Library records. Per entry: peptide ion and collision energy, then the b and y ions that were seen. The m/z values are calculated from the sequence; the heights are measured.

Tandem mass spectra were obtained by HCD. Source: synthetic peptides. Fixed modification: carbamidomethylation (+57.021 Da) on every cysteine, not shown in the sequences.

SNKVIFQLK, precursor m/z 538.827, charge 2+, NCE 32
[147.113]=287 "y1"
[202.082]=236 "b2"
[260.197]=282 "y2"
[324.708]=2 "y5 2+"
[330.177]=202 "b3"
[345.203]=16 "b6 2+"
[388.255]=148 "y3"
[409.232]=20 "b7 2+"
[429.246]=489 "b4"
[438.289]=417 "y7 2+"
[465.774]=4 "b8 2+"
[495.311]=123 "y8 2+"
[535.324]=511 "y4"
[542.330]=133 "b5"
[648.408]=1000 "y5"
[689.398]=55 "b6"
[747.476]=855 "y6"
[817.457]=56 "b7"
[875.571]=222 "y7"
[930.541]=31 "b8"

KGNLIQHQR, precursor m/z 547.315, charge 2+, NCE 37
[175.119]=1000 "y1"
[186.124]=182 "b2"
[303.178]=267 "y2"
[440.236]=406 "y3"
[460.259]=342 "b8 2+"
[568.295]=790 "y4"
[681.379]=868 "y5"
[794.463]=291 "y6"
[908.506]=326 "y7"
[919.511]=154 "b8"
[965.528]=853 "y8"

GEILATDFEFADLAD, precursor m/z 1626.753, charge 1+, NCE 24
[484.277]=48 "b5"
[585.324]=38 "b6"
[651.298]=42 "y6"
[700.351]=89 "b7"
[780.341]=70 "y7"
[847.420]=195 "b8"
[927.409]=124 "y8"
[976.462]=531 "b9"
[1042.436]=39 "y9"
[1123.531]=615 "b10"
[1143.484]=91 "y10"
[1194.568]=555 "b11"
[1214.521]=89 "y11"
[1309.595]=890 "b12"
[1327.605]=48 "y12"
[1422.679]=1000 "b13"
[1493.716]=792 "b14"

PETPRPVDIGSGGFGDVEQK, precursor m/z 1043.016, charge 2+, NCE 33
[147.113]=183 "y1"
[227.103]=238 "b2"
[275.171]=512 "y2"
[328.150]=174 "b3"
[404.214]=366 "y3"
[503.282]=550 "y4"
[581.304]=197 "b5"
[632.320]=66 "b13 2+"
[675.331]=243 "y6"
[777.425]=153 "b7"
[791.878]=494 "b16 2+"
[841.413]=166 "b17 2+"
[879.421]=158 "y8"
[879.444]=158 "y17 2+"
[892.452]=1000 "b8"
[929.968]=253 "y18 2+"
[936.442]=137 "y9"
[1005.536]=181 "b9"
[1023.474]=53 "y10"
[1062.558]=130 "b10"
[1080.496]=201 "y11"
[1149.590]=78 "b11"
[1193.580]=316 "y12"
[1206.611]=60 "b12"
[1263.633]=138 "b13"
[1410.701]=50 "b14"
[1582.750]=344 "b16"
[1810.861]=72 "b18"

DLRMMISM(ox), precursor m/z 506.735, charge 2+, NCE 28
[166.053]=658 "y1"
[229.118]=9 "b2"
[253.085]=1000 "y2"
[324.154]=8 "b5 2+"
[366.169]=66 "y3"
[385.219]=84 "b3"
[424.212]=18 "b7 2+"
[516.260]=71 "b4"
[647.300]=489 "b5"
[760.384]=803 "b6"
[784.351]=61 "y6"
[847.416]=305 "b7"

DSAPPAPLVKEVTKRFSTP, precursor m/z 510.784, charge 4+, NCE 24
[116.071]=36 "y1"
[203.066]=61 "b2"
[274.103]=12 "b3"
[371.156]=8 "b4"
[501.296]=34 "y13 3+"
[524.975]=7 "y14 3+"
[557.326]=161 "y15 3+"
[589.677]=1000 "y16 3+"
[613.356]=67 "y17 3+"
[751.440]=41 "y13 2+"
[786.959]=9 "y14 2+"
[835.485]=100 "y15 2+"

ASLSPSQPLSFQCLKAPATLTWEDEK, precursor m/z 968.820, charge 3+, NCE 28
[147.113]=22 "y1"
[159.076]=100 "b2"
[272.160]=104 "b3"
[276.155]=92 "y2"
[359.193]=379 "b4"
[391.182]=65 "y3"
[456.245]=18 "b5"
[520.225]=61 "y4"
[543.277]=20 "b6"
[595.290]=47 "y10 2+"
[630.809]=15 "y11 2+"
[671.336]=78 "b7"
[694.856]=49 "y12 2+"
[706.304]=65 "y5"
[751.398]=9 "y13 2+"
[807.352]=92 "y6"
[831.414]=26 "y14 2+"
[858.443]=18 "b16 2+"
[881.473]=9 "b9"
[895.443]=33 "y15 2+"
[920.436]=36 "y7"
[968.505]=70 "b10"
[968.977]=173 "y16 2+"
[1012.493]=109 "y17 2+"
[1021.484]=41 "y8"
[1069.035]=39 "y18 2+"
[1092.521]=20 "y9"
[1117.562]=1000 "y19 2+"
[1181.591]=45 "y20 2+"
[1189.573]=338 "y10"
[1225.107]=118 "y21 2+"
[1243.632]=11 "b12"
[1260.611]=174 "y11"
[1273.633]=706 "y22 2+"
[1317.149]=144 "y23 2+"
[1373.691]=24 "y24 2+"
[1388.706]=62 "y12"
[1501.790]=20 "y13"
[1661.820]=16 "y14"

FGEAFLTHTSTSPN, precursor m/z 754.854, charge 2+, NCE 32
[133.061]=77 "y1"
[205.097]=236 "b2"
[230.114]=1000 "y2"
[317.146]=122 "y3"
[334.140]=205 "b3"
[405.177]=125 "b4"
[552.245]=33 "b5"
[606.273]=40 "y6"
[665.329]=17 "b6"
[743.332]=67 "y7"
[766.377]=11 "b7"
[844.380]=98 "y8"
[903.436]=56 "b8"
[957.464]=92 "y9"
[1004.484]=67 "b9"
[1091.516]=36 "b10"
[1104.532]=113 "y10"
[1175.569]=93 "y11"
[1192.563]=30 "b11"
[1279.595]=69 "b12"
[1304.612]=13 "y12"
[1361.633]=35 "y13"

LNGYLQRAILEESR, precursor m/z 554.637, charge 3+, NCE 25
[175.119]=6 "y1"
[228.134]=178 "b2"
[260.622]=2 "y4 2+"
[262.151]=57 "y2"
[285.156]=43 "b3"
[317.164]=31 "y5 2+"
[373.706]=4 "y6 2+"
[391.194]=38 "y3"
[423.235]=6 "b7 2+"
[448.219]=14 "b4"
[458.754]=36 "b8 2+"
[487.275]=53 "y8 2+"
[515.296]=19 "b9 2+"
[520.236]=102 "y4"
[551.304]=176 "y9 2+"
[561.303]=3 "b5"
[571.838]=4 "b10 2+"
[607.846]=391 "y10 2+"
[633.320]=209 "y5"
[636.359]=2 "b11 2+"
[689.378]=121 "y11 2+"
[700.880]=2 "b12 2+"
[717.889]=1000 "y12 2+"
[746.404]=28 "y6"
[774.910]=506 "y13 2+"
[817.441]=13 "y7"
[845.463]=1 "b7"
[916.500]=15 "b8"
[1029.584]=8 "b9"
[1142.668]=1 "b10"

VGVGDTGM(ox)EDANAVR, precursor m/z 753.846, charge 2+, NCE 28
[157.097]=236 "b2"
[175.119]=356 "y1"
[256.166]=200 "b3"
[274.187]=193 "y2"
[313.187]=108 "b4"
[345.224]=152 "y3"
[428.214]=358 "b5"
[459.267]=224 "y4"
[529.262]=135 "b6"
[530.305]=380 "y5"
[540.243]=237 "y10 2+"
[586.283]=99 "b7"
[626.267]=452 "y12 2+"
[645.331]=416 "y6"
[675.801]=686 "y13 2+"
[704.312]=662 "y14 2+"
[733.319]=124 "b8"
[774.374]=401 "y7"
[921.409]=200 "y8"
[978.431]=1000 "y9"
[1079.479]=730 "y10"
[1194.505]=234 "y11"
[1251.527]=806 "y12"

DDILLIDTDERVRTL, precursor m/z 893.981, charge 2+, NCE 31
[231.061]=38 "b2"
[233.150]=17 "y2"
[344.145]=490 "b3"
[389.251]=43 "y3"
[444.749]=18 "y7 2+"
[457.229]=460 "b4"
[488.319]=48 "y4"
[495.272]=984 "y8 2+"
[552.786]=65 "y9 2+"
[570.313]=271 "b5"
[609.328]=65 "y10 2+"
[644.420]=97 "y5"
[665.870]=113 "y11 2+"
[683.397]=85 "b6"
[722.412]=159 "y12 2+"
[773.463]=321 "y6"
[777.910]=154 "b13 2+"
[778.954]=1000 "y13 2+"
[798.424]=34 "b7"
[828.434]=73 "b14 2+"
[836.467]=635 "y14 2+"
[888.490]=19 "y7"
[899.472]=22 "b8"
[989.537]=120 "y8"
[1014.499]=22 "b9"
[1104.564]=82 "y9"
[1217.648]=64 "y10"
[1299.643]=23 "b11"
[1330.733]=34 "y11"
[1398.711]=16 "b12"

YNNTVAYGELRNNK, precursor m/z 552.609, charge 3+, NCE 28
[147.113]=30 "y1"
[188.103]=26 "y3 2+"
[261.156]=14 "y2"
[278.114]=424 "b2"
[322.696]=65 "y5 2+"
[375.199]=18 "y3"
[387.217]=13 "y6 2+"
[392.156]=58 "b3"
[415.728]=82 "y7 2+"
[493.204]=44 "b4"
[497.259]=221 "y8 2+"
[531.300]=28 "y4"
[532.778]=745 "y9 2+"
[582.312]=650 "y10 2+"
[592.273]=16 "b5"
[632.836]=396 "y11 2+"
[641.315]=87 "b11 2+"
[644.384]=51 "y5"
[663.310]=10 "b6"
[689.857]=1000 "y12 2+"
[746.879]=559 "y13 2+"
[773.426]=22 "y6"
[830.448]=150 "y7"
[993.511]=113 "y8"
[1064.548]=142 "y9"
[1163.617]=36 "y10"
[1264.664]=6 "y11"

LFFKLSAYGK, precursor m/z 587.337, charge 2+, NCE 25
[147.113]=94 "y1"
[204.134]=226 "y2"
[261.160]=621 "b2"
[367.198]=96 "y3"
[383.727]=34 "y7 2+"
[408.228]=120 "b3"
[438.235]=86 "y4"
[457.261]=864 "y8 2+"
[525.267]=279 "y5"
[530.795]=672 "y9 2+"
[536.323]=69 "b4"
[638.351]=564 "y6"
[649.407]=104 "b5"
[736.439]=41 "b6"
[766.446]=431 "y7"
[807.476]=52 "b7"
[913.514]=1000 "y8"
[970.540]=115 "b8"
[1027.561]=55 "b9"
[1060.583]=95 "y9"

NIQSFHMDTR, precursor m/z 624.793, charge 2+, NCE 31
[175.119]=58 "y1"
[228.134]=193 "b2"
[276.167]=1000 "y2"
[330.150]=42 "y5 2+"
[356.193]=81 "b3"
[391.194]=66 "y3"
[403.684]=17 "y6 2+"
[443.225]=39 "b4"
[447.200]=33 "y7 2+"
[511.230]=115 "y8 2+"
[522.234]=126 "y4"
[567.772]=73 "y9 2+"
[590.293]=4 "b5"
[659.293]=267 "y5"
[727.352]=43 "b6"
[806.361]=183 "y6"
[858.393]=21 "b7"
[893.393]=554 "y7"
[973.420]=158 "b8"
[1021.452]=535 "y8"
[1134.536]=6 "y9"